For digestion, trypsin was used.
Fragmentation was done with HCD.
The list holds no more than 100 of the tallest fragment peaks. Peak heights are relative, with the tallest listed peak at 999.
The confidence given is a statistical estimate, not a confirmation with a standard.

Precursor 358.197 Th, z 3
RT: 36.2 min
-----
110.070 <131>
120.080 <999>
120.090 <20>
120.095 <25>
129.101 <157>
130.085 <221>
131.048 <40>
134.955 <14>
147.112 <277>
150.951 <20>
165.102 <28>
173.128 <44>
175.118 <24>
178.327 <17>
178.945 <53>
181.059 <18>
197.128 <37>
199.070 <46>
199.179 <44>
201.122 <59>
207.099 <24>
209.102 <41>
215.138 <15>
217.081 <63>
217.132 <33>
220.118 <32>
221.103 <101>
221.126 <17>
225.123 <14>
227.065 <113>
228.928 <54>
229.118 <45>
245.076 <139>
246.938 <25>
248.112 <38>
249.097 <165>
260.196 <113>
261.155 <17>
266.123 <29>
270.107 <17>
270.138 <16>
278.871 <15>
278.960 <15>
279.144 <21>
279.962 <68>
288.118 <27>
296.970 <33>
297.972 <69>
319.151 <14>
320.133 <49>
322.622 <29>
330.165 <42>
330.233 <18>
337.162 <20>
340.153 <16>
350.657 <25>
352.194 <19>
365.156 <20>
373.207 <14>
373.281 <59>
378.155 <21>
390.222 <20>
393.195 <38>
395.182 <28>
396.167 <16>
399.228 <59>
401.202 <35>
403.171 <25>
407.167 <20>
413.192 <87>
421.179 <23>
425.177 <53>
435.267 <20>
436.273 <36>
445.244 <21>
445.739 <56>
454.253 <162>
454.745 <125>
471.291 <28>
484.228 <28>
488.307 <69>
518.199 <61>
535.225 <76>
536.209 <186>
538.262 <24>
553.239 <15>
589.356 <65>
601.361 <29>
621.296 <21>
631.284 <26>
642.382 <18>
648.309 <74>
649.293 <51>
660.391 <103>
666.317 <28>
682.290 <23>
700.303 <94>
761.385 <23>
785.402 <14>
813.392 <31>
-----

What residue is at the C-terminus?
K, lysine.

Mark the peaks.
y1 147.112, y2 260.196, y3 373.281, y4 488.307, y5 589.356, y6 660.391, y7++ 399.228, b3 413.192, b3++ 207.099, b4 484.228, b6 700.303, b6++ 350.657, b7 813.392, y1-H2O 129.101, y1-NH3 130.085, y6-H2O 642.382, y7-H2O++ 390.222, y8-H2O++ 454.253, y8-NH3++ 454.745, b3-H2O 395.182, b3-NH3 396.167, b6-H2O 682.290, precursor-H2O+++ 352.194, int(TD-H2O) 199.070, int(DL-CO) 201.122, int(HA) 209.102, int(TD) 217.081, int(DL) 229.118, int(QH) 266.123, int(ATD-H2O) 270.107, int(ATD) 288.118, int(TDL) 330.165, int(QHA) 337.162, int(ATDL) 401.202, int(HATD) 425.177, imm(H) 110.070, imm(F) 120.080

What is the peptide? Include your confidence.
  FQHATDLIK: 0.99

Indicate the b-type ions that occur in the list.
b3, b4, b6 and b7.

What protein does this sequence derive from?
RHTO0S15e04522g1_1 (RHTO0S_15e04522g, A0A061BDE3, Rhodotorula toruloides), residues 139 to 147; it is shared, with other genes numbering 2.

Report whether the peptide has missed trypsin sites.
No missed cleavages.

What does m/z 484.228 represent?
For m/z 484.228, the assignment is b4: the first 4 residues (FQHA), charge 1+.